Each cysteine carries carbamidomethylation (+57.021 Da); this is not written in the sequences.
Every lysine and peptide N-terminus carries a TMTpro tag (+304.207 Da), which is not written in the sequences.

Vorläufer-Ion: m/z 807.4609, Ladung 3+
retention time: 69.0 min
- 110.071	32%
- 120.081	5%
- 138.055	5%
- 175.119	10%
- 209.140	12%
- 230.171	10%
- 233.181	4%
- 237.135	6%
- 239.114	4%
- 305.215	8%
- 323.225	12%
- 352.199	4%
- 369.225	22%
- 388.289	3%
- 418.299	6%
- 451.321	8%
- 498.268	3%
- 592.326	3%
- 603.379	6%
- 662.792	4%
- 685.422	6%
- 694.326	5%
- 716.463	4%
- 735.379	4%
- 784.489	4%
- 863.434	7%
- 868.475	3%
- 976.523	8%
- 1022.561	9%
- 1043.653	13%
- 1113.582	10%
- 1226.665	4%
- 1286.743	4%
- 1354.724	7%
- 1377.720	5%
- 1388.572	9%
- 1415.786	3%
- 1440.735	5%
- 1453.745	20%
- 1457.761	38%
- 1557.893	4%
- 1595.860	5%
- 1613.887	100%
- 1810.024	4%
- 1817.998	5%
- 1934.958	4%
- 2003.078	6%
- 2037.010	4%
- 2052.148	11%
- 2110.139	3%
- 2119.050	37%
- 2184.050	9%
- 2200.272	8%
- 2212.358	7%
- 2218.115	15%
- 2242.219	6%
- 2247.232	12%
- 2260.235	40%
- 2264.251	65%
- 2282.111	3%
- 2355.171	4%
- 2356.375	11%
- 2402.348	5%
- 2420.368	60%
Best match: LNATTSLEQDKIEPPR
Assignment confidence: fairly high
Molecular formula: C93[13C]14H180N24[15N]4O34
Precursor mass error: +1.7 ppm
Matched intensity: 22%
Bonds covered: 9 of 15
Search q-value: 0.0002
Protein match: Wolframin ER transmembrane glycoprotein (Wfs1, E9PT53)
Protein positions: 80-95
Taxon: Rattus norvegicus
Precursor neutral mass: 2419.361 Da
Residues the ladder does not order: N2-A3, T4-L7, Q9-D10
Peak identities: 2420.37 precursor, 369.23 y_3, 1043.65 y_6, 2052.15 b_13, 175.12 y_1, 305.22 tag ion, 2003.08 y_15, 418.30 b_1, 603.38 b_3, 1818.00 y_13, 1377.72 b_10, 1810.02 b_11, 352.20 y_3-NH3, 1286.74 y_8, 1415.79 y_9, 498.27 y_4

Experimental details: Derived from Rattus norvegicus. Recorded for this sample: material: hippocampus; time: young adult (8 weeks old at start); tmt mix: ethanol gavage and water gavage rats; fraction: 2. The peptides come from proteins digested with trypsin. Instrument | Q Exactive HF.